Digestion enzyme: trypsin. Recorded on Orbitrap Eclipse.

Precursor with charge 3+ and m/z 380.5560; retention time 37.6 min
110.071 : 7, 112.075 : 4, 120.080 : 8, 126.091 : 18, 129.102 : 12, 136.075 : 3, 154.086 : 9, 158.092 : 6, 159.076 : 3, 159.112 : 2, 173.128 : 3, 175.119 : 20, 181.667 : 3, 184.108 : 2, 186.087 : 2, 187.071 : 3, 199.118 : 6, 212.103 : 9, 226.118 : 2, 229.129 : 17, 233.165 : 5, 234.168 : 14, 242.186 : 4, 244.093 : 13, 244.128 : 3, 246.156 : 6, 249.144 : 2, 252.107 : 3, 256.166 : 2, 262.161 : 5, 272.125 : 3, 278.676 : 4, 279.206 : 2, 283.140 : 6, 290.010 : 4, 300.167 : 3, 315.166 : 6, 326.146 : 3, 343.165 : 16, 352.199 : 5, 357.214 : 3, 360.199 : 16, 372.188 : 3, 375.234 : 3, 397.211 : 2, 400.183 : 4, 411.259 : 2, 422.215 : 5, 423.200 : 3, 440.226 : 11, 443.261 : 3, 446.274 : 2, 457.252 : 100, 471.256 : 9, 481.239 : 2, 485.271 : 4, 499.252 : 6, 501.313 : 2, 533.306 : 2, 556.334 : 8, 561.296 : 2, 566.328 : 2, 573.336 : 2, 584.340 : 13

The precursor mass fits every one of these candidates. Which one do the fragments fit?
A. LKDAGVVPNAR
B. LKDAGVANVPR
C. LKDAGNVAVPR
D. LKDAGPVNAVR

A fits best. Matching b and y ions: 9 for A, 5 for B, 5 for C and 4 for D.

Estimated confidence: secure, 99%
Identified fragments: 158.092: y_1-NH3+, 159.076: int(DA-CO), 175.119: y_1+, 184.108: int(PN-CO), 186.087: int(NA), 187.071: int(DA), 212.103: int(PN), 229.129: y_4++, 242.186: b_2+, 244.093: int(DAG), 244.128: int(KD), 246.156: y_2+, 256.166: int(GVV), 283.140: int(PNA), 315.166: int(KDA), 357.214: b_3+, 360.199: y_3+, 372.188: int(KDAG), 440.226: y_4-NH3+, 457.252: y_4+, 485.271: b_5+, 566.328: b_6-H2O+, 584.340: b_6+
Probable co-eluting peptide: HNLGVSSATVR/3 at m/z 380.88, with 252.107: b_2+, 375.234: y_3+, 422.215: b_4+, 446.274: y_4+, 533.306: y_5+